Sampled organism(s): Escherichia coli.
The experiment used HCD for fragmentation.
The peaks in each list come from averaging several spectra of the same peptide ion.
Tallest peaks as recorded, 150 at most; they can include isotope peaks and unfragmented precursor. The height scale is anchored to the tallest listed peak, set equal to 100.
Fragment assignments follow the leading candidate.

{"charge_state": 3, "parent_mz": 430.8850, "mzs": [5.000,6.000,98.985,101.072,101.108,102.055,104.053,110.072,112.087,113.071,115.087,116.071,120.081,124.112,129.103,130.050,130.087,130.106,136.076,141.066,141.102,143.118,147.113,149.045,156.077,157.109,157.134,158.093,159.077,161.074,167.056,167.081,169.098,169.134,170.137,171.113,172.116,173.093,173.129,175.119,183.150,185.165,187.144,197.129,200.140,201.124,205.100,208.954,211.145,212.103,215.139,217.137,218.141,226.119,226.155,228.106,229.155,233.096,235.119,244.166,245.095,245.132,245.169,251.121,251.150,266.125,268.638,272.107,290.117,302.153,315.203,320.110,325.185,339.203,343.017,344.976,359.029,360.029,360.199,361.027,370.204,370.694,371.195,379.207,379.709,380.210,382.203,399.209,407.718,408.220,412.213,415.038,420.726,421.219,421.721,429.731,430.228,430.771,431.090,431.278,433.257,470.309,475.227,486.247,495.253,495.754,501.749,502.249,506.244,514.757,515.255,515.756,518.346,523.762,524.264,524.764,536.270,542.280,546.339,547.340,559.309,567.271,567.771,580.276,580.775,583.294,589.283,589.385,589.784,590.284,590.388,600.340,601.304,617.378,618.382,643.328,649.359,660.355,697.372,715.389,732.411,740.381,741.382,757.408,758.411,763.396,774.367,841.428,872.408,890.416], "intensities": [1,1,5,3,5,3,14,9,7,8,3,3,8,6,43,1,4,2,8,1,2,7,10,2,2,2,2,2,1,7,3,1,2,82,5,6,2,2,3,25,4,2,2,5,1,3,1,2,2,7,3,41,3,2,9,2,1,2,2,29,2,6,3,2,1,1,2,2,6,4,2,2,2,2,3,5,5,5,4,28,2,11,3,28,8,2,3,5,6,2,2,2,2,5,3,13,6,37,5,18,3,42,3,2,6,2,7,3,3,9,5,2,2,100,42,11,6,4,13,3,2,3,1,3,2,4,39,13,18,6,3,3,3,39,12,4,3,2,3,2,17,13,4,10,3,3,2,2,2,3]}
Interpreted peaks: 104.053 is imm M; 112.087 is imm R-NH3; 157.109 is y(1)-H2O; 158.093 is y(1)-NH3; 175.119 is y(1); 217.137 is a(2); 218.141 is a(2) 13C; 245.132 is b(2); 272.107 is internal-GMT-H2O; 290.117 is internal-GMT; 302.153 is b(3); 320.110 is internal-MGM; 370.204 is y(7)-H2O^2; 370.694 is y(7)-NH3^2; 371.195 is y(7)-NH3^2 13C; 379.207 is y(7)^2; 379.709 is y(7)^2 13C; 380.210 is y(7)^2 13C2; 420.726 is y(8)-H2O^2; 421.219 is y(8)-NH3^2; 421.721 is y(8)-NH3^2 13C; 486.247 is y(9)-H2O^2; 495.253 is y(9)^2; 495.754 is y(9)^2 13C; 514.757 is y(10)-H2O^2; 515.255 is y(10)-H2O^2 13C; 515.756 is y(10)-H2O^2 13C2; 523.762 is y(10)^2; 524.264 is y(10)^2 13C; 524.764 is y(10)^2 13C2; 542.280 is y(5)-NH3; 559.309 is y(5); 580.276 is y(11)-H2O^2; 580.775 is y(11)-H2O^2 13C; 583.294 is internal-PTGNGR; 589.283 is y(11)^2; 589.784 is y(11)^2 13C; 590.284 is y(11)^2 13C2; 643.328 is y(6)-NH3; 660.355 is y(6); 740.381 is y(7)-NH3; 741.382 is y(7)-NH3 13C; 757.408 is y(7); 758.411 is y(7) 13C; 841.428 is y(8)-NH3
Best candidate: LMGMTPTGNGRR
Chance of being right: 99%
Molecular formula: C51H91N19O16S2
Intensity explained: 40%
Bond coverage: 7 of 11
From protein: Metalloprotease TldD (tldD, P0AGG8)